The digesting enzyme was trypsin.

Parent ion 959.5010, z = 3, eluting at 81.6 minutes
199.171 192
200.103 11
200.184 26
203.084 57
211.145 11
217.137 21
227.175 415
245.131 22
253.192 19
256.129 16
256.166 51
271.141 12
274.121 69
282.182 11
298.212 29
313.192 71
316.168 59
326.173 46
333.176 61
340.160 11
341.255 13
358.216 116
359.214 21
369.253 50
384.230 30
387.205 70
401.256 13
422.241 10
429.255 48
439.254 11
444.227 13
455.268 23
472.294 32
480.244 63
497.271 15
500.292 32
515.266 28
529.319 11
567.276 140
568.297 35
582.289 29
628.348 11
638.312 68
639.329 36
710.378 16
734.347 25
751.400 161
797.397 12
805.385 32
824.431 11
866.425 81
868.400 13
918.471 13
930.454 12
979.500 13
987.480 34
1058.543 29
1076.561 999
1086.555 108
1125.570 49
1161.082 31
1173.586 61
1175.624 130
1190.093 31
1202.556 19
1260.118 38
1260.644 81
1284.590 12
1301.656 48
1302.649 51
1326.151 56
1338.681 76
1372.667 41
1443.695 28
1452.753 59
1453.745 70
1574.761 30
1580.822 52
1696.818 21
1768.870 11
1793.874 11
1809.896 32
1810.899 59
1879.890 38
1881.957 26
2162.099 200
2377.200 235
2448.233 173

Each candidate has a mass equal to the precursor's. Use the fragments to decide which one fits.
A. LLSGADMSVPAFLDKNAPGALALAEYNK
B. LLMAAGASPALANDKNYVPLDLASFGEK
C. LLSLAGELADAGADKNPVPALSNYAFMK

LLMAAGASPALANDKNYVPLDLASFGEK, option B.

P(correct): 0.99
Annotated peaks: int AAG = 200.103; int MA = 203.084; int PL = 211.145; int LM-CO = 217.137; b2 = 227.175; int LM = 245.131; int ASP = 256.129; int ALA = 256.166; int AAGA = 271.141; int MAA = 274.121; int PAL = 282.182; int LMA = 316.168; int PLD = 326.173; y3 = 333.176; b3 = 358.216; int LMAA = 387.205; a4 = 401.256; b4 = 429.255; int PLDL = 439.254; a5 = 472.294; y4 = 480.244; b5 = 500.292; y5 = 567.276; int PALAND = 582.289; b7 = 628.348; y6 = 638.312; y7 = 751.400; y8 = 866.425; y9 = 979.500; y10-H2O = 1058.543; y10 = 1076.561; y11 = 1175.624; y12 = 1338.681; y13 = 1452.753; y13 iso1 = 1453.745; y14 = 1580.822; y16 = 1809.896; y16 iso1 = 1810.899; y20 = 2162.099; y23 = 2377.200; y24 = 2448.233